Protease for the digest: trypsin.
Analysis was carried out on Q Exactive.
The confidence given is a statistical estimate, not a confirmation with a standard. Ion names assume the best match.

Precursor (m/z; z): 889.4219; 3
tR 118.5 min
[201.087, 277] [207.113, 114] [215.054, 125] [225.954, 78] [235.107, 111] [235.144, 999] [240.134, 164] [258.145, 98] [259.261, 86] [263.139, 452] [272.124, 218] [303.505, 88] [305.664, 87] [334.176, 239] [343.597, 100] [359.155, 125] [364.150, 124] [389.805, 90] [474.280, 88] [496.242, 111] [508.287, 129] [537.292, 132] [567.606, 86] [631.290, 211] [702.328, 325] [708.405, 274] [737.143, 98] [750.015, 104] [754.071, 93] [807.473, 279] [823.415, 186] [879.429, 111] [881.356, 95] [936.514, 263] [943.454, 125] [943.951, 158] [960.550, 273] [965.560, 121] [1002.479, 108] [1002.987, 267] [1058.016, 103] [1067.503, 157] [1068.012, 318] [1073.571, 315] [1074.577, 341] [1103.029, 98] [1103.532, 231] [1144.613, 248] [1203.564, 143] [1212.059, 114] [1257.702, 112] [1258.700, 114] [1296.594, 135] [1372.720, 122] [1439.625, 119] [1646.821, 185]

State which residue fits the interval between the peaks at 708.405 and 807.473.
That is a gap of 99.068, so it matches valine (V) (residue mass 99.068).

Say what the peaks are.
* 508.29 = y4
* 708.41 = y6
* 807.47 = y7
* 936.51 = y8
* 1073.57 = y9
* 537.29 = y9²⁺
* 1144.61 = y10
* 1257.70 = y11
* 1372.72 = y12
* 823.42 = y15²⁺
* 1002.48 = y18²⁺
* 263.14 = b2
* 334.18 = b3
* 879.43 = y16-NH3²⁺
* 943.45 = y17-NH3²⁺
* 1058.02 = y19-H2O²⁺
* 235.14 = a2
* 201.09 = internal AE
* 207.11 = internal YA-CO
* 235.11 = internal YA
* 272.12 = internal AEA
* 359.16 = internal ETQ
* 364.15 = internal YAE
* 943.95 = y17-NH3²⁺ isotope
* 1074.58 = y9 isotope
* 1258.70 = y11 isotope

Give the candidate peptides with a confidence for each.
VYAEAETQESADDLAHEVSLAVYR
Posterior probability: 0.99
Other possibilities: nothing close

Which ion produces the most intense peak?
The ion a2 gives the peak at m/z 235.144; it corresponds to the first 2 residues (VY), charge 1+, minus CO.

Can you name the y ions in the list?
y4, y6, y7, y8, y9, y10, y11, y12, y15 and y18.